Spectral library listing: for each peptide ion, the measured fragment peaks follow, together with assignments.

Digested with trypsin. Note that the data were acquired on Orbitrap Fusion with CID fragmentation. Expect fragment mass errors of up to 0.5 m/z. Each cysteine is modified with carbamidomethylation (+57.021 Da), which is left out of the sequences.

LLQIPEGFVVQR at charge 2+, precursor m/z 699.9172
227.17 26 b2
242.25 21
303.15 15
355.26 368 b3
356.19 51 b3 iso1
383.23 18
390.24 15
402.26 27 y3
440.37 65 a4
442.34 15
466.42 39 y8^2
468.37 241 b4
469.35 30 b4 iso1
501.35 37 y4
522.97 17
560.48 35
561.36 11
577.83 70 y10-H2O^2
578.61 22
586.76 145 y10^2
587.47 41
595.52 20
634.64 13
643.39 29 y11^2
648.49 22 y5
649.44 14
669.01 17
671.50 11
676.50 11
678.36 11
681.91 31
682.73 13
685.45 11
688.29 14
690.65 38
691.27 10
834.45 16
835.90 69
836.70 29
838.55 11
845.58 10
898.44 21 b8
930.83 11
931.56 999 y8
932.51 422 y8 iso1
933.51 63
956.65 50
957.56 59
997.55 24 b9
998.50 11 b9 iso1
1043.53 26
1044.62 143 y9
1045.62 44 y9 iso1
1096.68 18 b10
1172.69 35 y10
1173.69 11 y10 iso1
Confidence: very high, 99%

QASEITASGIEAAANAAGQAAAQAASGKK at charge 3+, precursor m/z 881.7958
380.13 15
381.17 73
398.21 33 b4-H2O
399.19 74 b4-NH3
400.07 22 b4-NH3 iso1
416.18 49 b4
419.29 28 y4
466.25 18
484.19 67
494.05 37
511.34 77
512.29 71
513.23 19
529.29 39 b5
561.32 24 y6
571.05 25
594.29 21
595.30 60
596.23 28
606.78 31
612.34 47 b6-H2O
613.28 86 b6-NH3
615.38 40
630.35 25 b6
642.21 25
666.34 94
667.32 33
672.49 30
673.27 45
683.34 38 b7-H2O
684.28 40 b7-NH3
689.32 17
701.39 25 b7
708.28 55
734.63 124 b16-H2O^2 or y17-H2O^2
735.40 46
743.73 115
752.41 21
760.45 36 y8
761.46 22 y8 iso1
770.35 57
771.24 40
772.25 16
779.12 83 y18^2 or b17^2
780.04 31
788.54 18
809.57 25
810.27 26
811.17 21
831.42 41 y9
832.61 25 y9 iso1
843.75 238 y19^2
844.59 47
862.47 20
864.28 45
870.05 153
870.75 98
898.39 23
900.17 58 y20^2
902.61 29 y10
903.51 23
910.34 15
928.44 142 y21^2
929.06 364
929.87 62
940.54 36
941.47 17
963.24 27
972.23 531 y22^2
972.98 266
973.71 21
998.85 18
1007.96 475 y23^2
1009.04 80
1049.19 47
1050.02 26
1058.33 999 y24^2
1059.08 444
1059.99 31
1068.70 24
1087.68 57
1088.66 23
1089.52 15
1114.93 367 y25^2
1115.80 99
1140.41 16
1141.64 18
1158.56 57
1159.57 28
1179.66 85
1212.52 25
1213.62 18
1222.95 306 y27^2
1223.72 135
1224.51 17
1259.70 16
1282.61 22
1283.58 24
1468.56 24
1469.83 19
Confidence: very high, 99%

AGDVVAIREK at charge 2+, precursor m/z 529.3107
159.02 71
175.18 140
203.00 47
226.79 49
241.97 154
244.17 360 b3
245.13 96
246.14 60
256.27 47
270.13 95
270.99 52
274.58 96
276.14 60 y2
288.36 253
315.21 533 a4
316.26 108
328.20 98
342.23 128
343.09 395 b4
355.29 87
378.94 72
389.62 55
396.26 125
397.21 112
401.98 53
406.67 70
408.00 587 y7^2
408.65 65
414.29 194 y3-H2O or a5
414.95 92
432.30 311 y3
436.26 65
442.08 184 b5
443.27 71 b5 iso1
465.20 160
466.69 94
468.29 52
471.24 61
471.87 123
473.19 60
474.25 46
477.31 134
478.55 49
482.44 52
485.18 185
489.20 172
494.23 402 y9^2
495.31 106
496.10 75
497.20 122
499.12 199
501.59 135
507.31 339
509.07 87
511.39 304
512.27 577
513.42 240
515.02 195
515.70 52
517.47 92
518.28 167
519.58 290
520.49 728 p-H2O^2
521.32 112
522.64 85
535.25 53
541.33 119
545.34 309 y4
546.36 116 y4 iso1
557.74 63
585.40 50
598.31 57
609.29 58
616.33 789 y5
617.38 306 y5 iso1
627.81 47
633.28 51
638.22 55
643.38 47
652.80 94
663.56 116
672.15 66
678.42 109
690.33 57
693.19 67
702.40 87
708.11 91
715.46 999 y6
716.51 330 y6 iso1
721.22 61
740.06 55
771.58 55
783.77 94
801.32 60
814.53 137 y7
815.32 68
871.33 114
883.19 103
912.56 46 y8-NH3
929.49 52 y8
Confidence: very high, 99%